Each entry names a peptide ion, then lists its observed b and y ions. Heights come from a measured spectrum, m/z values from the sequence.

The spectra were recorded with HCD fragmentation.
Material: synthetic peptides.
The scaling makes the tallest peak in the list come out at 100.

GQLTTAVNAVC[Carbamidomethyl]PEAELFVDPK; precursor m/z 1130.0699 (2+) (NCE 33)
147.113  11 <y1>, 186.087  61 <b2>
244.166  100 <y2>, 299.171  20 <b3>
359.193  14 <y3>, 400.219  15 <b4>
458.261  10 <y4>, 501.267  4 <b5>
572.304  19 <b6>, 605.329  27 <y5>
671.372  14 <b7>, 718.413  21 <y6>
856.452  8 <b9>, 918.493  9 <y8>
1144.589  52 <y10>, 1304.619  50 <y11>
1403.688  21 <y12>, 1474.725  12 <y13>
1588.768  20 <y14>, 1687.836  6 <y15>
1758.873  6 <y16>

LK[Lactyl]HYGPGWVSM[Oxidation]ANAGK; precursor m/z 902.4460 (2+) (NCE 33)
147.113  28 <y1>, 204.134  22 <y2>
275.171  24 <y3>, 314.207  26 <b2>
389.214  15 <y4>, 451.266  100 <b3>
460.251  12 <y5>, 607.287  8 <y6>
614.330  18 <b4>, 671.351  17 <b5>
694.319  24 <y7>, 745.846  31 <y14^2>
793.387  13 <y8>, 825.425  7 <b7>
1011.505  15 <b8>, 1110.573  13 <b9>
1133.541  19 <y11>, 1190.562  37 <y12>
1197.605  5 <b10>, 1353.626  20 <y13>
1490.685  5 <y14>

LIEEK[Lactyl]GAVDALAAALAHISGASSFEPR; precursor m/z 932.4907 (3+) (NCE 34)
175.119  35 <y1>, 227.175  63 <b2>
272.172  100 <y2>, 356.218  22 <b3>
594.294  15 <y11^2>, 792.910  24 <y16^2>
849.452  12 <y17^2>, 937.437  86 <y9>
942.484  32 <y19^2>, 992.018  12 <y20^2>
1027.531  18 <b9>, 1027.537  18 <y21^2>
1050.521  50 <y10>, 1056.048  62 <y22^2>
1156.106  16 <y23^2>, 1187.580  77 <y11>
1258.617  68 <y12>, 1371.702  37 <y13>
1442.739  35 <y14>, 1513.776  40 <y15>
1584.813  42 <y16>

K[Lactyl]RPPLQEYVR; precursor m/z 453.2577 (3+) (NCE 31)
175.119  71 <y1>, 179.116  11 <b2^2>
227.642  13 <b3^2>, 274.187  22 <y2>
276.169  87 <b4^2>, 332.711  13 <b5^2>
347.680  2 <y5^2>, 357.224  63 <b2>
396.740  18 <b6^2>, 437.251  46 <y3>
452.748  41 <y7^2>, 454.277  99 <b3>
461.261  10 <b7^2>, 501.274  11 <y8^2>
551.330  1 <b4>, 566.293  100 <y4>
579.325  7 <y9^2>, 664.414  80 <b5>
694.352  85 <y5>, 792.473  10 <b6>
807.436  16 <y6>, 921.515  5 <b7>

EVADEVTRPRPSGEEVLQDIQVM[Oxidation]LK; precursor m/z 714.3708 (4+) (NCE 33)
147.113  4 <y1>, 229.118  4 <b2>
260.197  4 <y2>, 300.155  1 <b3>
317.683  1 <y5^2>, 374.225  2 <y6^2>
407.232  12 <y3>, 415.182  1 <b4>
495.768  2 <y8^2>, 506.301  13 <y4>
544.225  1 <b5>, 552.310  1 <y9^2>
577.302  1 <b10^2>, 622.318  1 <b17^3>
634.359  19 <y5>, 669.344  3 <b12^2>
697.855  1 <b13^2>, 703.347  1 <b19^3>
747.443  11 <y6>, 762.376  11 <b14^2>
814.100  1 <y21^3>, 826.897  100 <b15^2>
852.443  1 <y22^3>, 876.122  3 <y23^3>
876.432  74 <b16^2>, 900.442  1 <b8>
932.974  31 <b17^2>, 990.529  14 <y8>
997.003  6 <b18^2>, 997.495  2 <b9>
1054.516  37 <b19^2>, 1103.613  2 <y9>
1111.058  3 <b20^2>, 1153.596  1 <b10>
1175.088  2 <b21^2>

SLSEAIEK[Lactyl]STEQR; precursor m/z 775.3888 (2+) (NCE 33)
175.119  65 <y1>, 201.123  39 <b2>
288.155  12 <b3>, 303.178  22 <y2>
432.220  8 <y3>, 488.235  8 <b5>
533.268  14 <y4>, 620.300  45 <y5>
820.416  47 <y6>, 949.458  100 <y7>
1062.543  66 <y8>, 1133.580  44 <y9>
1262.622  16 <y10>, 1349.654  22 <y11>

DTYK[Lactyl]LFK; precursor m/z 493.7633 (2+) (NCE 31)
147.113  60 <y1>, 217.082  37 <b2>
294.181  65 <y2>, 304.194  1 <y4^2>
380.145  4 <b3>, 385.726  20 <y5^2>
407.265  48 <y3>, 580.261  8 <b4>
607.381  83 <y4>, 693.345  3 <b5>
770.445  100 <y5>, 840.414  1 <b6>
871.492  3 <y6>

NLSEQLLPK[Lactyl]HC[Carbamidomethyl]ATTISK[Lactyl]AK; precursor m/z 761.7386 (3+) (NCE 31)
147.113  49 <y1>, 218.150  41 <y2>
228.134  100 <b2>, 315.166  30 <b3>
360.219  5 <y6^2>, 418.266  13 <y3>
505.298  16 <y4>, 572.267  20 <b5>
685.352  5 <b6>, 732.369  8 <b12^2>
891.515  6 <y8>, 1232.663  2 <b10>
1388.720  3 <y11>

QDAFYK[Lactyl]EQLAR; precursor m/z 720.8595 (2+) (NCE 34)
175.119  24 <y1>, 244.093  30 <b2>
246.156  14 <y2>, 315.130  34 <b3>
359.240  11 <y3>, 408.732  3 <y6^2>
462.198  3 <b4>, 487.299  25 <y4>
490.264  5 <y7^2>, 563.798  1 <y8^2>
599.317  2 <y9^2>, 616.341  50 <y5>
625.262  1 <b5>, 816.457  80 <y6>
825.378  1 <b6>, 979.521  100 <y7>
1126.589  48 <y8>, 1197.626  44 <y9>
1312.653  16 <y10>

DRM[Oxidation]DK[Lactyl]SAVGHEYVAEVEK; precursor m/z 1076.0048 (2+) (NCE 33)
147.113  21 <y1>, 375.224  30 <y3>
504.266  39 <y4>, 534.198  32 <b4>
575.304  67 <y5>, 593.269  43 <b10^2>
657.791  66 <b11^2>, 674.372  30 <y6>
739.322  100 <b12^2>, 788.857  62 <b13^2>
824.375  65 <b14^2>, 888.896  77 <b15^2>
991.451  48 <b8>, 1048.473  46 <b9>